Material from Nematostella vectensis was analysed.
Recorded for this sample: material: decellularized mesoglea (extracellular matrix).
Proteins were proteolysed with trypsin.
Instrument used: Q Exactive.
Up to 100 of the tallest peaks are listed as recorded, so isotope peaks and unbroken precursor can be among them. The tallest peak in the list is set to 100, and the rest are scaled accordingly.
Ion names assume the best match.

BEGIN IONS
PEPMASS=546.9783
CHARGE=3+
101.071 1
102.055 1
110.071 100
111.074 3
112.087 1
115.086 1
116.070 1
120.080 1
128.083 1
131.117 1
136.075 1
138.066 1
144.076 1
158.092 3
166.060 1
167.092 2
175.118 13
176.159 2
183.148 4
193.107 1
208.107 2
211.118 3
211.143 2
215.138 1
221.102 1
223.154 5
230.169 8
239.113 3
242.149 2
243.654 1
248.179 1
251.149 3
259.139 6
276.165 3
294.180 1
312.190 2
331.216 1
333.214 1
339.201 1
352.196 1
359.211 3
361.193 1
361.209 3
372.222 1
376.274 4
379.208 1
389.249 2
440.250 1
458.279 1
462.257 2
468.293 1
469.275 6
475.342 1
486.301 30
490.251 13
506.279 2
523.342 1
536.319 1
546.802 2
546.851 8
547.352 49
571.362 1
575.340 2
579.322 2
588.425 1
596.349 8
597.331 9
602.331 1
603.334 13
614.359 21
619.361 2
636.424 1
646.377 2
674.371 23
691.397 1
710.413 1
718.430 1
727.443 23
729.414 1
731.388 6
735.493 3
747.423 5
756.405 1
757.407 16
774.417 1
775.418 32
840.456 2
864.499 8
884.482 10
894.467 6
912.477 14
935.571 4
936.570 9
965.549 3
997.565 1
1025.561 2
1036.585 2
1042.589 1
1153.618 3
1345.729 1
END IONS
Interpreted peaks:
- imm. Q, 101.071
- imm. E, 102.055
- imm. H, 110.071
- imm. H 13C, 111.074
- imm. R-NH3, 112.087
- y1-NH3, 158.092
- y1, 175.118
- internal-PI-CO, 183.148
- internal-TH-CO, 211.118
- internal-PI, 211.143
- internal-IT, 215.138
- internal-TH-H2O, 221.102
- internal-HI-CO, 223.154
- tag ion, 230.169
- internal-TH, 239.113
- internal-IQ, 242.149
- y4^2+, 243.654
- internal-HI, 251.149
- y2-NH3, 259.139
- y2, 276.165
- internal-PIT-H2O, 294.180
- internal-PIT, 312.190
- a1, 333.214
- internal-IQP, 339.201
- internal-THI, 352.196
- b1, 361.209
- y3-NH3, 372.222
- internal-HIQ, 379.208
- y3, 389.249
- internal-QPIT, 440.250
- a2, 462.257
- y4-H2O, 468.293
- y4-NH3, 469.275
- y4, 486.301
- b2, 490.251
- y10^2+, 575.340
- y5-H2O, 596.349
- y5-NH3, 597.331
- b3, 603.334
- y5, 614.359
- a4, 646.377
- b4, 674.371
- y6-NH3, 710.413
- y6, 727.443
- a5, 747.423
- b5-H2O, 757.407
- b5, 775.418
- y7, 864.499
- a6, 884.482
- b6-H2O, 894.467
- b6, 912.477
- y8, 965.549
- a7, 997.565
- b7, 1025.561
- y9, 1036.585
- b8, 1153.618
First choice: (tmt)-MELATHIQPITR - very strong
PTMs: a TMT 6/10/11-plex tag on the N-terminus
Chemical formula: C69[13C]4H124N19[15N]O20S
Error: +0.3 ppm
Share of listed intensity explained: 77%
Cleavages seen: 11 of 11